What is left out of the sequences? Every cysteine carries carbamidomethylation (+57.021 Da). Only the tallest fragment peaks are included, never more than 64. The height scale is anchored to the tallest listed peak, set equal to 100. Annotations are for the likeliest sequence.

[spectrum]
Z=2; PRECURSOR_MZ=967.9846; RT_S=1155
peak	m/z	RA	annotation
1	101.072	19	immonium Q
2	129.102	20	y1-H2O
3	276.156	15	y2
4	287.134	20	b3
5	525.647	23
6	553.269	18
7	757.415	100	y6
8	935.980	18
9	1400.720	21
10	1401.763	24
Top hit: TGQM[Oxidation]TPFGTQIPQKQEK
Assignment confidence: low, 60%
Alternative assignments: none

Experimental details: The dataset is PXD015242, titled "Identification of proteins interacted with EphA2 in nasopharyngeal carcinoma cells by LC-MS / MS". Sample from Homo sapiens. Recorded for this sample: strain: 5-8F nasopharyngeal carcinoma cell line; material: cell lysate; health: nasopharyngeal carcinoma; extract: anti-EphA2 co-immunoprecipitate, SDS-PAGE in-gel tryptic digest. The peptides result from digestion with trypsin. The spectra come from Q Exactive, and fragmentation was by HCD.